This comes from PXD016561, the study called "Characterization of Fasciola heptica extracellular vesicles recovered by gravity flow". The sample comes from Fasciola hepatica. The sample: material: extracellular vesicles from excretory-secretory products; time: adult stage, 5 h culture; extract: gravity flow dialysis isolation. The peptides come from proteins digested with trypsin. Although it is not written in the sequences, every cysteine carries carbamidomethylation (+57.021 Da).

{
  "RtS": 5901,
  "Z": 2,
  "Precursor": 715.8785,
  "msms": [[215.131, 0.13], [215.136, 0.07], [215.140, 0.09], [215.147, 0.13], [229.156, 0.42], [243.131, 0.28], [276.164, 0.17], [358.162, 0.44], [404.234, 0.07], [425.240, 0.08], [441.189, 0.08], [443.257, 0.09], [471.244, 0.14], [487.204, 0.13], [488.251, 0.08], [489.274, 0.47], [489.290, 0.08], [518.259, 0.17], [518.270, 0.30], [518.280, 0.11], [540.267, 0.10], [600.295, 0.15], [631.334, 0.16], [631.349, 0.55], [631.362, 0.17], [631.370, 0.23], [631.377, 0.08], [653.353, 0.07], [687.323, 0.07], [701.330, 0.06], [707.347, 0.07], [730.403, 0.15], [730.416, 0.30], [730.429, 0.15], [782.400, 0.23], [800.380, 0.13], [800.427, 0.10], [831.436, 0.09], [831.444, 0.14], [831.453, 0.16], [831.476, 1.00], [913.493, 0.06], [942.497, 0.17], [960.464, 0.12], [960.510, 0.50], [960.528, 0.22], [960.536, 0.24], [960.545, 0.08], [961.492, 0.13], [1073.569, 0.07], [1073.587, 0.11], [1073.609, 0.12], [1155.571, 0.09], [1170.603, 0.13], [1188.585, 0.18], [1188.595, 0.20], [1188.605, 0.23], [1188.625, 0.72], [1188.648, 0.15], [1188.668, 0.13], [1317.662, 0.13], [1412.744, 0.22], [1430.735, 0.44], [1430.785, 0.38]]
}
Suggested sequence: IEDLETVLNQTR
Probability: 99%
Other candidates: nothing close
PTMs: none | Theoretical neutral mass: 1429.7413 Da | Protein: V-type proton ATPase subunit a (D915_005137, A0A4E0R603) | Organism: Fasciola hepatica | Neutral mass: 1429.742 Da
Peak labels: 215.140 is a2 | 243.131 is b2 | 276.164 is y2 | 358.162 is b3 | 471.244 is b4 | 487.204 is int(EDLE) | 518.270 is y4 | 600.295 is b5 | 631.349 is y5 | 701.330 is b6 | 730.416 is y6 | 782.400 is b7-H2O | 831.476 is y7 | 913.493 is b8 | 942.497 is y8-H2O | 960.510 is y8 | 1073.587 is y9 | 1155.571 is b10 | 1170.603 is y10-H2O | 1188.625 is y10 | 1317.662 is y11